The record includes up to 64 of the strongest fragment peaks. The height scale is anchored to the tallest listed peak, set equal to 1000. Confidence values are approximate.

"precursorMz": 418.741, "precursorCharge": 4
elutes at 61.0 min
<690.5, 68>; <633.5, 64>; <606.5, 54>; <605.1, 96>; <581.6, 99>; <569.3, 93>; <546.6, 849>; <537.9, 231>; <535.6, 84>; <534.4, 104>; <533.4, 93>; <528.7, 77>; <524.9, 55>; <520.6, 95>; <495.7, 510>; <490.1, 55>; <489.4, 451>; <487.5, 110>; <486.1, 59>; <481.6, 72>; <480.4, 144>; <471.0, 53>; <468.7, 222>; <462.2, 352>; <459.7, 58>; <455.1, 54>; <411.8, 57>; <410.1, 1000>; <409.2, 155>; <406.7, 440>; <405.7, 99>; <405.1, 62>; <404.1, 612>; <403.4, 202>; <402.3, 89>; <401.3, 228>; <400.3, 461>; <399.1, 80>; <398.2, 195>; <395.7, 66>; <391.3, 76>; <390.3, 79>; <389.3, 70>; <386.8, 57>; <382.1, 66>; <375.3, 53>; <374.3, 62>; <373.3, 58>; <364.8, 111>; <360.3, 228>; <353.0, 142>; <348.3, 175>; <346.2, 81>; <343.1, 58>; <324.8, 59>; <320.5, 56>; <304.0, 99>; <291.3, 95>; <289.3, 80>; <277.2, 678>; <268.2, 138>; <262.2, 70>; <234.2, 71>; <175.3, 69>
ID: RIES[Dehydrated]LNEEIAFLKK
Confidence: leaning
Other candidates: RIE[Dehydrated]SLNEEIAFLKK - doubtful
Taxon: Mus musculus
Assignments (first sequence):
<690.5, 68> [none]; <633.5, 64> [none]; <606.5, 54> [y5]; <605.1, 96> [none]; <581.6, 99> [none]; <569.3, 93> [b10++]; <546.6, 849> [y9++]; <537.9, 231> [none]; <535.6, 84> [none]; <534.4, 104> [none]; <533.4, 93> [none]; <528.7, 77> [none]; <524.9, 55> [none]; <520.6, 95> [none]; <495.7, 510> [none]; <490.1, 55> [none]; <489.4, 451> [y8++]; <487.5, 110> [none]; <486.1, 59> [none]; <481.6, 72> [none]; <480.4, 144> [none]; <471.0, 53> [none]; <468.7, 222> [none]; <462.2, 352> [none]; <459.7, 58> [none]; <455.1, 54> [none]; <411.8, 57> [none]; <410.1, 1000> [none]; <409.2, 155> [none]; <406.7, 440> [none]; <405.7, 99> [none]; <405.1, 62> [none]; <404.1, 612> [none]; <403.4, 202> [none]; <402.3, 89> [none]; <401.3, 228> [none]; <400.3, 461> [none]; <399.1, 80> [none]; <398.2, 195> [none]; <395.7, 66> [none]; <391.3, 76> [none]; <390.3, 79> [none]; <389.3, 70> [none]; <386.8, 57> [none]; <382.1, 66> [none]; <375.3, 53> [none]; <374.3, 62> [none]; <373.3, 58> [none]; <364.8, 111> [y9+++]; <360.3, 228> [y6++]; <353.0, 142> [none]; <348.3, 175> [b6++]; <346.2, 81> [none]; <343.1, 58> [none]; <324.8, 59> [none]; <320.5, 56> [none]; <304.0, 99> [y5++]; <291.3, 95> [b5++]; <289.3, 80> [none]; <277.2, 678> [none]; <268.2, 138> [y4++]; <262.2, 70> [none]; <234.2, 71> [none]; <175.3, 69> [none]

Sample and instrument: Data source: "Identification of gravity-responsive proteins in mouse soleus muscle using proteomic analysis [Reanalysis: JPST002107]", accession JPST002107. Organism(s): Mus musculus. Experimental condition: strain: C57BL/6J; material: soleus muscle; treatment: hindlimb unloading. The proteins underwent trypsin digestion. Spectrometer: LTQ Orbitrap Elite. Fragment m/z values are accurate only to about 0.5.